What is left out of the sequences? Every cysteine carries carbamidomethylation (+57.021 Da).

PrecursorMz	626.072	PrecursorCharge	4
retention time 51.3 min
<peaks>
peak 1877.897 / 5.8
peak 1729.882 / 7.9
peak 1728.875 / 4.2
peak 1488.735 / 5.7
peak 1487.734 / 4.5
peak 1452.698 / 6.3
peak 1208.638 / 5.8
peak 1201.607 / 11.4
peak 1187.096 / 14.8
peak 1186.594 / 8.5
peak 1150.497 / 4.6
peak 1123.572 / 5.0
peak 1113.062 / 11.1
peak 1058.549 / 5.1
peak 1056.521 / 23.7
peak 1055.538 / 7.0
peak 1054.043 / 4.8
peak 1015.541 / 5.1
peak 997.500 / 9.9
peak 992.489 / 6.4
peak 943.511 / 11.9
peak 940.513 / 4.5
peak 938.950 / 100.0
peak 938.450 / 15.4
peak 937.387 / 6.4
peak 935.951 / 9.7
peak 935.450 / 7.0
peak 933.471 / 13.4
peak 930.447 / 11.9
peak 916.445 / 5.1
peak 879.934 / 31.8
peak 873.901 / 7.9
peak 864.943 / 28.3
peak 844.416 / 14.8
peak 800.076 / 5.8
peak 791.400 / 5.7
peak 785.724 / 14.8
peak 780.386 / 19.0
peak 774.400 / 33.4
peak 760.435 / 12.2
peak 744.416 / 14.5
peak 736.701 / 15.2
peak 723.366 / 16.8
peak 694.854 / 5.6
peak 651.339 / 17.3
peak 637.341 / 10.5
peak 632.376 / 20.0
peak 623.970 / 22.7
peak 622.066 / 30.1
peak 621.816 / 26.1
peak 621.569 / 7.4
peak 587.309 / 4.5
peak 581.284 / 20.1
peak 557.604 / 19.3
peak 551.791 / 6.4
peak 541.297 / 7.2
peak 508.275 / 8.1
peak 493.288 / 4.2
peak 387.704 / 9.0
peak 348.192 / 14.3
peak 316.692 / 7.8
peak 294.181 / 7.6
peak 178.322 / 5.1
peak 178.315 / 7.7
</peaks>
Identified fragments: 294.181 is y2 +FK; 632.376 is y5 +PQL; 316.692 is y5^2; 760.435 is y6 +Q; 744.416 is z6; 943.511 is z8 +QA; 1201.607 is z11 +SGN; 1487.734 is z14 +SAQ; 1728.875 is z17 +LAG; 864.943 is z17^2; 933.471 is z18^2 +H; 997.500 is z19^2 +Q; 1054.043 is z20^2 +I; 800.076 is z23^3 +HPG; 557.604 is b17^3; 581.284 is b18^3 +A; 935.450 is b19^2 +Q; 623.970 is b19^3; 736.701 is b22^3 +PQL; 785.724 is b23^3 +F; 637.341 is c6; 774.400 is c7 +H; 387.704 is c7^2; 1015.541 is c10 +LAG; 508.275 is c10^2; 551.791 is c11^2 +S; 587.309 is c12^2 +A; 651.339 is c13^2 +Q; 694.854 is c14^2 +S; 723.366 is c15^2 +G; 780.386 is c16^2 +N; 844.416 is c17^2 +Q; 879.934 is c18^2 +A; 992.489 is c20^2 +QP; 1056.521 is c21^2 +Q; 1113.062 is c22^2 +L; 1186.594 is c23^2 +F; 791.400 is c23^3; 1488.735 is z14+1; 1729.882 is z17+1; 621.569 is precursor-18^4; 621.816 is precursor-17^4; 622.066 is precursor-17^4 13C; 935.951 is b19^2 13C; 1187.096 is c23^2 13C
First choice: SHPGIQHLAGSAQSGNQAQPQLFK
Confidence: 99%
Theoretical neutral mass: 2500.2571 Da; Explained intensity: 72%; Bond coverage: 19 of 23

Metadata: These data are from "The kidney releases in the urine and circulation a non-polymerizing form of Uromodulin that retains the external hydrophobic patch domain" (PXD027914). Experimental condition: organism: Homo sapiens; method: Orbitrap Fusion Lumos, trypsin digest, EThcD. Digestion: trypsin. Fragmentation | EThcD.